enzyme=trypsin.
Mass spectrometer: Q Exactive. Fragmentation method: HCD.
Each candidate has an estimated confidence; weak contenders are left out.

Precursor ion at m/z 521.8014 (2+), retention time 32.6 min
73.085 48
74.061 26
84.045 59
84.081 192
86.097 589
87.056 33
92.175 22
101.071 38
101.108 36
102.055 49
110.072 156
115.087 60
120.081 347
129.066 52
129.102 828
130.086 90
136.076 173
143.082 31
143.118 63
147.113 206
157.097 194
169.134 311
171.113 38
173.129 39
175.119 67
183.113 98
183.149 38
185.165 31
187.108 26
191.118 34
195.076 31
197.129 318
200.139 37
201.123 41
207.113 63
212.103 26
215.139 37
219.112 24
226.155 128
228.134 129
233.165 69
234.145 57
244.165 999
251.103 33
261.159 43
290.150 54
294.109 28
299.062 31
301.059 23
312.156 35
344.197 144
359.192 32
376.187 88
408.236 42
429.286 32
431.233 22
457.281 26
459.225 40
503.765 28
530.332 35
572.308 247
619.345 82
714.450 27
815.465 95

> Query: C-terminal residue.
Lysine (K)

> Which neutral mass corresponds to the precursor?
(m/z − 1.00728) × 2 = 1041.588 Da.

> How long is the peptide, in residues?
It has 10 residues.

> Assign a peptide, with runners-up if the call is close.
AGVPVFIDPK (firm)

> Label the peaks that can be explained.
244.165  y2
129.102  y1-18
86.097  imm(L/I)
120.081  imm(F)
572.308  internal PVFID
147.113  y1
84.081  imm(K-17)
344.197  internal PVF
228.134  b3
226.155  y2-18
815.465  y7
130.086  y1-17
376.187  internal FID
619.345  y5
129.066  b2
408.236  y7^2+
101.071  a2
200.139  a3
101.108  imm(K)
359.192  y3
457.281  internal PVFI

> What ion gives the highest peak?
The signal at m/z 244.165 corresponds to y2, namely the last 2 residues (PK), charge 1+.

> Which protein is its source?
Bifunctional protein HldE (hldE, B6ELZ7), residues 170 to 179.

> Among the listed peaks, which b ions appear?
b2 and b3.

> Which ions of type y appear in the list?
y1, y2, y3, y5 and y7.